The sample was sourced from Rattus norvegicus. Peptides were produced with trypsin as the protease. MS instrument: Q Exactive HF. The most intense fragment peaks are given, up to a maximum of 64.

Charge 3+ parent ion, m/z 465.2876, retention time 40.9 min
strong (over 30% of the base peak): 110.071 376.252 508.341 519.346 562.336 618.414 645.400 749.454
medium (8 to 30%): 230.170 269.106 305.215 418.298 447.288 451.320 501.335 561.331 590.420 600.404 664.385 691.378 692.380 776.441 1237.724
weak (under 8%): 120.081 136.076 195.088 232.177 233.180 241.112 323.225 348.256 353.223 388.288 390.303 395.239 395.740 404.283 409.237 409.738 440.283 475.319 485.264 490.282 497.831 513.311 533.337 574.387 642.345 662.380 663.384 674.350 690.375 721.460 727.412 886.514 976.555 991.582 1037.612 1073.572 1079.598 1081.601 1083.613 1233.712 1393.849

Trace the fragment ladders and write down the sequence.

In neutral form, the 3+ precursor at m/z 465.2876 has a mass of 1392.841 Da.

We read the y series from the C-terminus, starting from water plus a proton (19.018):
y1 451.320: +432.302 = K(+304.21)
y2 508.341: +57.021 = G
y3 645.400: +137.059 = H
y4 776.441: +131.041 = M
y6 976.555: +200.114 = a gap that could be L/I + S, or T + V
Remainder from the last y ion to MH+: 417.29 = L/I with the terminal +304.21

b ions in order from the N-terminus, measured from a proton (1.007):
b1 418.298: +417.291 = L/I with the terminal +304.21
b2 519.346: +101.048 = T
b3 618.414: +99.068 = V
b4 749.454: +131.040 = M
b5 886.514: +137.060 = H
Interval from the last b ion to the full peptide (MH+ less H2O): 489.32 = a gap that could be G + K(+304.21)

It matches [+304.2071]-LTVMHGK[+304.2071], which is 1392.841 Da by calculation. Caveat: nothing in these steps tells L from I.

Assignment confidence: confident, 99%
Peak annotations: 451.320 [y(1)] | 508.341 [y(2)] | 645.400 [y(3)] | 776.441 [y(4)] | 976.555 [y(6)] | 418.298 [b(1)] | 519.346 [b(2)] | 618.414 [b(3)] | 749.454 [b(4)] | 886.514 [b(5)] | 501.335 [b(2)-H2O] | 600.404 [b(3)-H2O] | 390.303 [a(1)] | 590.420 [a(3)] | 721.460 [a(4)] | 1393.849 [p] | 195.088 [HG internal] | 241.112 [MH-CO internal] | 269.106 [MH internal] | 110.071 [Imm-H] | 305.215 [intact tag]